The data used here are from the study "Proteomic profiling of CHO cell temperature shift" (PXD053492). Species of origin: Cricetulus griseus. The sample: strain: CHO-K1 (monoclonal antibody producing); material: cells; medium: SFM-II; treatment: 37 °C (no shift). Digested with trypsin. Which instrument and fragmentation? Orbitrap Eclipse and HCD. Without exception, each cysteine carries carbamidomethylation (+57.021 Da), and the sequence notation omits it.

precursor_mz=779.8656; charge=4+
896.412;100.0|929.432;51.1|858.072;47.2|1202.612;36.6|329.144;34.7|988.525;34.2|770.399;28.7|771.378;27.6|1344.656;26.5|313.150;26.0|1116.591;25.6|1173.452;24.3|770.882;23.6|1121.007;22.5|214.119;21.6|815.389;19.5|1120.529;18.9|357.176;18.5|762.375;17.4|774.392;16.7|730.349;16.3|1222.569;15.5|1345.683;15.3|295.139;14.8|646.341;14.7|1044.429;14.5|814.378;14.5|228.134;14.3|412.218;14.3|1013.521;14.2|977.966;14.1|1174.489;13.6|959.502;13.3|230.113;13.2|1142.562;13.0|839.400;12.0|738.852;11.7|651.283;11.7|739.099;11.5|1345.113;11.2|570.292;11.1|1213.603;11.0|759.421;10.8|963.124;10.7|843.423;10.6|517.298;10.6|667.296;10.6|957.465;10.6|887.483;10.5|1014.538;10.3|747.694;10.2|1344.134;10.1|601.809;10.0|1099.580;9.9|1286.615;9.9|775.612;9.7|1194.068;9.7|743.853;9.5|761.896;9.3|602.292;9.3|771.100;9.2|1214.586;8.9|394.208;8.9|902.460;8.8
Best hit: GATTVDGAGFGIDRPAELSKEDDEYEAFR
ID confidence: 90%
Mods: none
Formula: C134H202N36O50
Monoisotopic mass: 3115.4371 Da
Error: -1.2 ppm
Share of listed intensity explained: 41%
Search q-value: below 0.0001
Order taken from the database: G1-T3, G7-A8, G11-D13, R14-A16, E17-S19, E24-R29
Peak labels: 230.113 b3, 313.150 b4-H2O, 412.218 b5-H2O, 651.283 y10^2+, 730.349 b9, 743.853 b16^2+, 775.612 precursor-NH3^4+, 814.378 y6, 815.389 y21^3+, 858.072 y23^3+, 896.412 y24^3+, 929.432 y25^3+, 963.124 y26^3+, 977.966 y16^2+, 1044.429 y8, 1120.529 y19^2+, 1173.452 y9, 1194.068 y20^2+, 1222.569 y21^2+, 1286.615 y23^2+, 1344.134 y24^2+
Further peaks fit a co-eluting peptide: VNDLQTQLEELQK, 2+, precursor 779.40. Ions: 214.119 b2, 329.144 b3, 517.298 y4, 570.292 b5, 646.341 y5, 759.421 y6, 887.483 y7, 1116.591 y9